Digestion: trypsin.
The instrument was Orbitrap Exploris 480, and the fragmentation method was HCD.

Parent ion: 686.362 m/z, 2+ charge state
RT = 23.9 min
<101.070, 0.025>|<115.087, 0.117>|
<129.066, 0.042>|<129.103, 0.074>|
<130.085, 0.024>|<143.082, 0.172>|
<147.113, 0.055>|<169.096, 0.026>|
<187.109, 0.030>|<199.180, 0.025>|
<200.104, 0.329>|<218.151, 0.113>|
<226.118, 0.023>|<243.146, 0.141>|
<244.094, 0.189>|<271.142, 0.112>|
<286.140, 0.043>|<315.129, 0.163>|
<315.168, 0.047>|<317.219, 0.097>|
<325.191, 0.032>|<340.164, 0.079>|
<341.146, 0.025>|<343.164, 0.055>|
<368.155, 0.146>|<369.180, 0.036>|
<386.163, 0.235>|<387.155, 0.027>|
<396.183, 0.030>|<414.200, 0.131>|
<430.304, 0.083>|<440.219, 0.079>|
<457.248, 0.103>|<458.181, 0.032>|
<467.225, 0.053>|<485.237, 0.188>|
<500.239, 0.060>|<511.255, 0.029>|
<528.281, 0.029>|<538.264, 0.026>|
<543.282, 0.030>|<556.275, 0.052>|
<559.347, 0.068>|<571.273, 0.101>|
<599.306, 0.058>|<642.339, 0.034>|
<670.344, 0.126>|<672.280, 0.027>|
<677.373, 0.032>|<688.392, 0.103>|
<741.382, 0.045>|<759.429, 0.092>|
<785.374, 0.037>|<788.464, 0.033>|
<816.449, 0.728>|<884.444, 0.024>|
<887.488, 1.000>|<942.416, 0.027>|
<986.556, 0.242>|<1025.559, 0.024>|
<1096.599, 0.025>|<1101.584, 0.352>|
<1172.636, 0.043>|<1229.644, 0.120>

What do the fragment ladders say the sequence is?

The 2+ precursor ion, m/z 686.362, has neutral mass 1370.709 Da.

y series, reading in from the C-terminus, initial value water plus a proton (19.018):
y1 147.113: +128.095 = K
y2 218.151: +71.038 = A
y3 317.219: +99.068 = V
y4 430.304: +113.085 = L/I
y5 559.347: +129.043 = E
y6 688.392: +129.045 = E
y7 759.429: +71.037 = A
y8 816.449: +57.020 = G
y9 887.488: +71.039 = A
y10 986.556: +99.068 = V
y11 1101.584: +115.028 = D
y? 1229.644: +128.060 = a mass that would fit Q, or A + G
Remainder from the last y ion to MH+: 142.07 = a gap consistent with A + A

b series | from N-terminus | start H+ (1.007):
b2 143.082: +142.075 = a gap consistent with A + A
b3 200.104: +57.022 = G
b4 271.142: +71.038 = A
b6 485.237: +214.095 = a mass that would fit D + V
b7 556.275: +71.038 = A
b? 942.416: +386.141 = an unread stretch

Together the steps give (142.075 Da)GADVAGAEELVAK, with each open stretch written as its mass. Read L as L or I.

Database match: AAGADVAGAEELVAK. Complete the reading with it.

Gap 142.075 -> AA (142.074)
Whole peptide: calculated 1370.704 Da, measured 1370.709.

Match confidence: secure, 99%
Ions assigned: 101.070 = internal-AG-CO; 115.087 = a2+; 129.066 = internal-AG; 129.103 = y1-H2O+; 130.085 = y1-NH3+; 143.082 = b2+; 147.113 = y1+; 200.104 = b3+; 218.151 = y2+; 243.146 = a4+; 244.094 = internal-GAD; 271.142 = b4+; 286.140 = internal-ADV; 315.129 = internal-AGAD; 317.219 = y3+; 343.164 = internal-GADV; 368.155 = b5-H2O+; 387.155 = internal-GAEE; 430.304 = y4+; 467.225 = b6-H2O+; 485.237 = b6+; 528.281 = a7+; 538.264 = b7-H2O+; 556.275 = b7+; 559.347 = y5+; 688.392 = y6+; 759.429 = y7+; 816.449 = y8+; 887.488 = y9+; 942.416 = b11+; 986.556 = y10+; 1101.584 = y11+; 1229.644 = y13+